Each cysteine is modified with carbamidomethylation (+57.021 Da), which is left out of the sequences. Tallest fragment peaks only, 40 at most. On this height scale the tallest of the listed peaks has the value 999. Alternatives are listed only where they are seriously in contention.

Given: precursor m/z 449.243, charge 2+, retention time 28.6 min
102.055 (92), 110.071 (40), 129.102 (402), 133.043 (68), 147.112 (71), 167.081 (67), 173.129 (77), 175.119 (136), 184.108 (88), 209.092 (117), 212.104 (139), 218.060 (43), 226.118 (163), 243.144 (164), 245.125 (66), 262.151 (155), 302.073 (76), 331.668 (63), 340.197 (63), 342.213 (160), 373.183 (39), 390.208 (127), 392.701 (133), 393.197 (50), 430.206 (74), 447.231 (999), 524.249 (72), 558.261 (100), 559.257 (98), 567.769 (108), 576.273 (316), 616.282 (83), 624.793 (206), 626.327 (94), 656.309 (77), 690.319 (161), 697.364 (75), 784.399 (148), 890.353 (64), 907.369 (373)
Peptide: LSAHDLNK
Certainty: fairly confident
Modified residues: none
Chemical formula: C38H64N12O13
Monoisotopic mass: 896.4716 Da
Share of listed intensity explained: 23%
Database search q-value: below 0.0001
Source protein: N-terminal domain-containing protein (BSQ50_11985, A0A3Q8CNA5)
Stretches of unproven order: H4-D5, L6-N7
Fragment matches: 110.071 Imm-H, 129.102 y_1-H2O, 147.112 y_1, 173.129 a_2, 243.144 y_2-H2O, 392.701 y_7++, 524.249 b_5, 626.327 y_5, 697.364 y_6, 784.399 y_7

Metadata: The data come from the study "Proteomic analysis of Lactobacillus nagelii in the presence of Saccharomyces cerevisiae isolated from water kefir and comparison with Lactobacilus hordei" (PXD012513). Experimental condition: organism: Liquorilactobacillus hordei; strain: TMW 1.1822; material: whole culture cells; treatment: none (single culture); time: 10 hour; medium: water kefir medium. Proteins were proteolysed with trypsin. Fragmentation was carried out by HCD, with Q Exactive HF as the instrument.